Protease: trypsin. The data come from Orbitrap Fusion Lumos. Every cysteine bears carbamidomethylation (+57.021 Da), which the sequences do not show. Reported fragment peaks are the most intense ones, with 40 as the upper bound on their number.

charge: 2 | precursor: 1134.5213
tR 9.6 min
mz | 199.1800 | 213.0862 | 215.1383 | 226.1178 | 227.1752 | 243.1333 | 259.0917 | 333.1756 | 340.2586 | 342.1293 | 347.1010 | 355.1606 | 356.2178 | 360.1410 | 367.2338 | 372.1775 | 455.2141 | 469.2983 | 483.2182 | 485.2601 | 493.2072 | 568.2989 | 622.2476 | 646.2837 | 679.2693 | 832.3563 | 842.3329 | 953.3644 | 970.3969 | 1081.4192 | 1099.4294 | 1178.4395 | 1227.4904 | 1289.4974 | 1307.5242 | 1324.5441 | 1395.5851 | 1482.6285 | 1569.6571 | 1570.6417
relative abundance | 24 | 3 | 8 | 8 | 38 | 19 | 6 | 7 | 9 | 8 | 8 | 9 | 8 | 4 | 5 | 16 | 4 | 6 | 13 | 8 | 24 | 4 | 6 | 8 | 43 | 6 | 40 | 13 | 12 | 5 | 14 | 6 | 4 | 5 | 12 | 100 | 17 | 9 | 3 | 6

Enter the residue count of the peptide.
The peptide has 20 residues.

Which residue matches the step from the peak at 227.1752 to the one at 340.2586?
With a residue mass of 113.0841, leucine or isoleucine (L/I) matches the gap of 113.0834.

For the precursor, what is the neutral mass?
M = (m/z − 1.00728) × 2 = 2267.028 Da.

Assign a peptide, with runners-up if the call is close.
  LLLEETSSAPQEQYGECGEK (prob. 99%)

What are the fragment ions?
| m/z | ion |
|---|---|
| 1324.54 | y11 |
| 679.27 | y6 |
| 842.33 | y7 |
| 227.18 | b2 |
| 199.18 | a2 |
| 493.21 | y4 |
| 243.13 | internal-LE |
| 1395.59 | y12 |
| 372.18 | internal-LEE |
| 1099.43 | y9 |
| 953.36 | y8-NH3 |
| 483.22 | internal-PQEQ |
| 970.40 | y8 |
| 1307.52 | y11-NH3 |
| 355.16 | internal-PQE |
| 340.26 | b3 |
| 646.28 | internal-PQEQY |
| 356.22 | internal-LLE |
| 215.14 | internal-LE-CO |
| 226.12 | internal-PQ |
| 485.26 | internal-LLEE |
| 347.10 | internal-GEC |
| 342.13 | internal-EET-H2O |
| 333.18 | y3 |
| 259.09 | internal-EE |
| 622.25 | y5 |
| 469.30 | b4 |
| 1081.42 | y9-H2O |
| 1227.49 | y10 |
| 360.14 | internal-EET |
| 1569.66 | y14 |